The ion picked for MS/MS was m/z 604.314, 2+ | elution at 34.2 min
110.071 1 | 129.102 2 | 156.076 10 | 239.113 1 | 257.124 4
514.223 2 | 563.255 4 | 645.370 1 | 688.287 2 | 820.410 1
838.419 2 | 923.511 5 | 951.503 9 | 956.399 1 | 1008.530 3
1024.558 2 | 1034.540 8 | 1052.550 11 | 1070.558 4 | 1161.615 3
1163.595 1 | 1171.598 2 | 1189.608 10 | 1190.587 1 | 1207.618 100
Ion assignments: y1 156.076, y2 257.124, y5 645.370, b4 563.255, b6 838.419, b7 951.503, b8 1052.550, y2-H2O 239.113, b6-H2O 820.410, b8-H2O 1034.540, a7 923.511, a8 1024.558, precursor 1207.618, imm. H 110.071
Interpretation: RQYDKFLTH
Probability correct: 99%
Molecular formula: C55H82N16O15 | Calculated mass: 1206.6146 Da | Matched intensity: 84% | Cleavages seen: 4 of 8 | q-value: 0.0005 | Source protein: F-box only protein 33 (FBXO33, Q7Z6M2) | Taxon: Homo sapiens | Measured neutral mass: 1206.613 Da | Order not fixed by the main ion series: R1-D4, K5-F6

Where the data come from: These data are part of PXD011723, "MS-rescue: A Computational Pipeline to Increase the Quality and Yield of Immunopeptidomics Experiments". This one is from Homo sapiens. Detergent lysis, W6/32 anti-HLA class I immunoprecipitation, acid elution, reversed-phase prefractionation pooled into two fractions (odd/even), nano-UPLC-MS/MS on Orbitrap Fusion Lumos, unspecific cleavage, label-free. Recorded for this sample: strain: Jurkat; material: cells; health: T-cell acute lymphoblastic leukemia; treatment: lysis with Triton X-100; dose: 0.113% (w/v); detergent concentration: high relative to critical micelle concentration; extract: HLA class I immunoprecipitation (W6/32); fraction: pooled odd fractions. Undigested sample; no protease applied. Mass spectrometer: Orbitrap Fusion Lumos.